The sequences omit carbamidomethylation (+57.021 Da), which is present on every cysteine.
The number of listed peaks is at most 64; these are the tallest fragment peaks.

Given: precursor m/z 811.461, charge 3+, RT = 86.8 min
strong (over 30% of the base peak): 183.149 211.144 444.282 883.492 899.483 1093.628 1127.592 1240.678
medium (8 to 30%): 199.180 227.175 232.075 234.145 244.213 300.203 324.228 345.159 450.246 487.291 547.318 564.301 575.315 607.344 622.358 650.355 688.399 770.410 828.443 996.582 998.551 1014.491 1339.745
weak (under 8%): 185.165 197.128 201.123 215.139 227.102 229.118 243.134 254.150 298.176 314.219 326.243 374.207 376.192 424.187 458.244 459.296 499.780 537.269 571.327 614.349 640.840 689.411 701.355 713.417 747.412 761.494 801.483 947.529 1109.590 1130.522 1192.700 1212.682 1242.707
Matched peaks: 183.15: internal PI-28, 197.13: internal VP, 199.18: internal II-28, 201.12: internal LS, 211.14: internal PI, 215.14: internal EL-28, 227.18: internal II, 229.12: internal LD, 234.15: y(2), 243.13: internal EL, 298.18: internal PIS, 324.23: internal PII, 374.21: internal YPI, 424.19: internal YYP, 444.28: y(4), 450.25: b(9)^2+, 487.29: internal PIIY, 499.78: b(10)^2+, 537.27: internal IYYP, 547.32: y(9)^2+, 564.30: b(11)^2+, 607.34: y(5), 614.35: b(6), 650.36: internal PIIYY, 713.42: b(7), 747.41: internal PIIYYP, 770.41: y(6), 828.44: b(8), 883.49: y(7), 899.48: b(9), 996.58: y(8), 998.55: b(10), 1093.63: y(9), 1109.59: b(11)-18, 1127.59: b(11), 1192.70: y(10), 1212.68: a(12), 1240.68: b(12), 1339.75: b(13)
Suggested sequence: KLSGLDVDAVELVPIIYYPISK [0.99]
Bond coverage: 14 of 21
Protein match: MuT/nudix family protein (EHI_097930, C4M491)
Species: Entamoeba histolytica
Observed mass: 2431.361 Da
Likely co-fragmented peptide: ACLLLIFGEEENNELINQVSK, charge 3, m/z 811.75; its peaks: 232.08: b(2), 345.16: b(3), 458.24: b(4), 571.33: b(5), 575.32: y(5), 688.40: y(6), 801.48: y(7)

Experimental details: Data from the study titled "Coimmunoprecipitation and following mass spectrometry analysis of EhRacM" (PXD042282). Organism(s): Entamoeba histolytica HM-1:IMSS. DSP crosslinking, anti-HA agarose immunoprecipitation, HA-peptide elution; SP3 cleanup, reduction/alkylation, on-bead trypsin digestion; nanoLC C18 reverse-phase, Orbitrap Fusion Lumos DDA with HCD; Mascot/Scaffold search. Sample details: strain: HM-1:IMSS; material: trophozoites; genotype: empty vector (pEhEx-HA mock); treatment: DSP crosslinking; medium: BIS medium; extract: anti-HA co-immunoprecipitation eluate. Protein digestion was performed with trypsin. Spectrometer: Orbitrap Fusion Lumos.